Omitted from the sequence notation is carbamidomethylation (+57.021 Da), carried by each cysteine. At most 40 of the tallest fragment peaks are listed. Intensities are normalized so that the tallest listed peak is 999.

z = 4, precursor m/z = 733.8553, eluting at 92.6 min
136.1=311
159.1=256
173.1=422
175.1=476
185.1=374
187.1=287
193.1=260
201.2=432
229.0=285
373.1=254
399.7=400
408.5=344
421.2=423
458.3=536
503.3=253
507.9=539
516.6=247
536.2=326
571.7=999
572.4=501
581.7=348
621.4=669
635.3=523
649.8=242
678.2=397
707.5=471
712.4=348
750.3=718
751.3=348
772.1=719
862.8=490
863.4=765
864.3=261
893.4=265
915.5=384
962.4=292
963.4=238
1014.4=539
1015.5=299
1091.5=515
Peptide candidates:
- HIDHPSEVVQVGDEVTVEVLDVDMDR - secure
Mods: none | Precursor mass error: +0.0 ppm | Observed mass: 2931.392 Da | Residues whose order the peaks leave open: H1-H4, P5-V8, V15-T16, M24-D25
Fragment ions: b10^2 (571.7) | y7 (863.4) | b14^2 (772.1) | y6 (750.3) | b11^2 (621.4) | b9 (1014.4) | b9^2 (507.9) | b8^2 (458.3) | y5 (635.3) | y9 (1091.5) | y1 (175.1) | b13^2 (707.5) | y3 (421.2) | b8 (915.5) | y6 iso1 (751.3) | b16^3 (581.7) | y4 (536.2) | b9 iso1 (1015.5) | y8 (962.4) | y7 iso1 (864.3) | b4 (503.3) | b12^2 (649.8)

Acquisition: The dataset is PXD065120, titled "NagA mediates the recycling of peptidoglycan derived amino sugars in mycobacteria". Sample origin: Mycolicibacterium smegmatis. Conditions of this sample: material: whole cells; medium: Middlebrook 7H9; time: mid-exponential phase (OD600 0.8); genotype: nagA deletion mutant. Digestion of the proteins employed trypsin. Acquisition was done on Orbitrap Fusion. Fragment masses are of low resolution, good to about 0.5 m/z.